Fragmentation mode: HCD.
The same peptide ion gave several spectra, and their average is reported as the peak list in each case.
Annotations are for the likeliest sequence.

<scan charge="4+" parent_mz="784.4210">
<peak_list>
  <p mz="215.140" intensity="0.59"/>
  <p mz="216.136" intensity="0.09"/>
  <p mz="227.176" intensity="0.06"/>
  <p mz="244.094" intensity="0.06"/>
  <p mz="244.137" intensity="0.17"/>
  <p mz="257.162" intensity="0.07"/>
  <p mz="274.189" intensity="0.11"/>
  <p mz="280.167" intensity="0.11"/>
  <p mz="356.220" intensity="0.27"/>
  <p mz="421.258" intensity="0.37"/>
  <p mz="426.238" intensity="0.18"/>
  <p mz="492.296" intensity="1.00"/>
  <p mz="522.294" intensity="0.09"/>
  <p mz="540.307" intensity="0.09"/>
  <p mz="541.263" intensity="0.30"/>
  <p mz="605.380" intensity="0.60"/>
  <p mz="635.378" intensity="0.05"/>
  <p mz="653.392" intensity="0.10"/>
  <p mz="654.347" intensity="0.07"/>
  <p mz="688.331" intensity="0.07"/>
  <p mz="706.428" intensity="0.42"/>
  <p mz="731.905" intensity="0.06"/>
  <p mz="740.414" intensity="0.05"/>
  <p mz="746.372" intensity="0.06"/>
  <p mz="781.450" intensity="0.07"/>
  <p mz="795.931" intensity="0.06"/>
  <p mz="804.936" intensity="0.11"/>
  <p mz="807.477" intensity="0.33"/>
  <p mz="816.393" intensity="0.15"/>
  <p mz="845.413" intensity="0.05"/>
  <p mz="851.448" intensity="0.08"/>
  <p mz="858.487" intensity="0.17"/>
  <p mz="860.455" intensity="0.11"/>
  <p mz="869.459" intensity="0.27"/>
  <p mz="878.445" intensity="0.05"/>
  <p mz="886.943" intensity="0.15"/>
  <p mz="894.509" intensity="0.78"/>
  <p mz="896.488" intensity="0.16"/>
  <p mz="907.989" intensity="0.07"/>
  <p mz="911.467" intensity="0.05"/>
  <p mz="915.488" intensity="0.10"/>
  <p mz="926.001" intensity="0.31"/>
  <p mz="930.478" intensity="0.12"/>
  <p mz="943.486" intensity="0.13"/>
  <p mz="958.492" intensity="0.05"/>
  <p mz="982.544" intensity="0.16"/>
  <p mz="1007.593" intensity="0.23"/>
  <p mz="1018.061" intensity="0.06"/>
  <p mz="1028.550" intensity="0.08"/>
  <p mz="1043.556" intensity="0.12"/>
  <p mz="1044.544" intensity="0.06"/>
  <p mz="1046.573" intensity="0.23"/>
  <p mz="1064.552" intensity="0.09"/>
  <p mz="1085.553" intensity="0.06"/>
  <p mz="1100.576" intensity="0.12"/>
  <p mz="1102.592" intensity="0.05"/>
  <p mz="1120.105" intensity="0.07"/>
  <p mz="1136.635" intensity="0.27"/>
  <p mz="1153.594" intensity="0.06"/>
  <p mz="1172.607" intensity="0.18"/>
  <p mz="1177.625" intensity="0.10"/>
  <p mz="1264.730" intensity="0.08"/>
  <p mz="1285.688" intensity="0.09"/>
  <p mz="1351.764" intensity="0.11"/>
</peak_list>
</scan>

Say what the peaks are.
y2 +VR 274.189 | y3 +F 421.258 | y4 +A 492.296 | y5 +I 605.380 | y6 +T 706.428 | y7 +T 807.477 | y8 +S 894.509 | y9 +I 1007.593 | y10 +E 1136.635 | y11 +K 1264.730 | y12 +S 1351.764 | y13^2 +Q 740.414 | y14^2 +E 804.936 | y15^2 +E 869.459 | y16^2 +L 926.001 | y17^2 +L 982.544 | y18^2 +A 1018.061 | y19^2 +G 1046.573 | y20^2 +F 1120.105 | y21^2 +D 1177.625 | b3 +LEL 356.220 | b5 +PS 540.307 | b6 +L 653.392 | b7 +Q 781.450 | b10 +DFG 1100.576 | b19^2 1064.552 | y2-17 257.162 | y13-17^2 731.905 | y14-18^2 795.931 | y15-18^2 860.455 | b5-18 522.294 | b6-18 635.378 | b11-18 1153.594 | a2 215.140 | internal SK 216.136 | internal LL 227.176 | internal QD 244.094 | internal PSLQ 426.238 | internal PSLQD 541.263 | internal PSLQDF 688.331

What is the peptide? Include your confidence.
LELPSLQDFGALLEEQSKEISTTIAFVR 99%

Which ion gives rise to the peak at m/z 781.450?
The peak at m/z 781.450 belongs to b7, i.e. the first 7 residues (LELPSLQ), charge 1+.

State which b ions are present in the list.
b3, b5, b6, b7, b10 and b19.